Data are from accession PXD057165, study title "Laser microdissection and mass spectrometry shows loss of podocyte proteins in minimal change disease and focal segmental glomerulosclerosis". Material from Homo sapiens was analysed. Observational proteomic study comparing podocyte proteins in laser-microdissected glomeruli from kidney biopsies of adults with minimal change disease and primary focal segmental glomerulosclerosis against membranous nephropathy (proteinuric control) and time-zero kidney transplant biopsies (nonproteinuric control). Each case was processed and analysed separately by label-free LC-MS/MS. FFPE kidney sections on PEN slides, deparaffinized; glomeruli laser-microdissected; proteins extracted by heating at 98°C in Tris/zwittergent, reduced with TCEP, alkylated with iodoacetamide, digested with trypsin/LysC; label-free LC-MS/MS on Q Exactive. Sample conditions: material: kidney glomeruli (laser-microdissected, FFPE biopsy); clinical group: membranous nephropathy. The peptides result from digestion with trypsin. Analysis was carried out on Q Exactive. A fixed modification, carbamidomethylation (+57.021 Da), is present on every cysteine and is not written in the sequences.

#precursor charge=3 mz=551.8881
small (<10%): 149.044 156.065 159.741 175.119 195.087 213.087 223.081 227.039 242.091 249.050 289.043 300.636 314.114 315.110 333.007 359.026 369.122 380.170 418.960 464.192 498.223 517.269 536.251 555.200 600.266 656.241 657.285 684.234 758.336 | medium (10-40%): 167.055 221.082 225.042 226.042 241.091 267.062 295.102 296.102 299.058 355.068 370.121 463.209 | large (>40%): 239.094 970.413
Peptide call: HGEACEPDTGHCQR (near certain, 99%)
PTMs: only the fixed ones | Molecular formula: C63H96N24O25S2 | Calculated mass: 1652.6420 Da | Mass error: +0.3 ppm | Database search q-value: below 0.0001 | Taxon: Homo sapiens | Precursor neutral mass: 1652.642 Da | Stretches of unproven order: H1-G2, E3-C5, P7-D8, C12-Q13
Fragment assignments:
ion	m/z
y1	175.119
b2	195.087
y4^2+	300.636
y3	463.209
b5	555.200
y4	600.266
a6	656.241
y5	657.285
b6	684.234
y6	758.336
y8	970.413